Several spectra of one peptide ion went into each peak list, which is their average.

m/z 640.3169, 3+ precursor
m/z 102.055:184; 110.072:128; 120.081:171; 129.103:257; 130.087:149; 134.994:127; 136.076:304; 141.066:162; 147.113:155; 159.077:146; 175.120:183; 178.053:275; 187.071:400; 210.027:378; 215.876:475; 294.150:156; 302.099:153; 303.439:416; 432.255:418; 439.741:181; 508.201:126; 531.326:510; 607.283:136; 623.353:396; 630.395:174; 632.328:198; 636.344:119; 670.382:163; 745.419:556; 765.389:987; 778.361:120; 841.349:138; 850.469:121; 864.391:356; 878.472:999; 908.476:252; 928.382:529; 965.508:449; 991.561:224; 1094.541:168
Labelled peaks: 102.055 imm E, 129.103 y1-H2O, 130.087 y1-NH3, 147.113 y1, 294.150 y2, 439.741 b8 2+, 607.283 y5, 636.344 b6, 765.389 b7, 841.349 y7, 850.469 a8, 864.391 y8-CH4SO, 878.472 b8, 928.382 y8, 991.561 b9
Matches: {"DVRPPAELISSM(+15.99)NAQM(+15.99)K": "99%"}
Modifications: oxidation on M12 and oxidation on M16 | Elemental formula: C79H135N23O28S2 | Matched intensity: 41% | Backbone bonds with an ion: 8 of 16 | From protein: Protein QmcA (qmcA, P0AA53) | Position in protein: 161-177 | Residues whose order the peaks leave open: D1-A6, S11-M12, N13-Q15

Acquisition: Species: Escherichia coli. For these spectra the fragmentation method was HCD.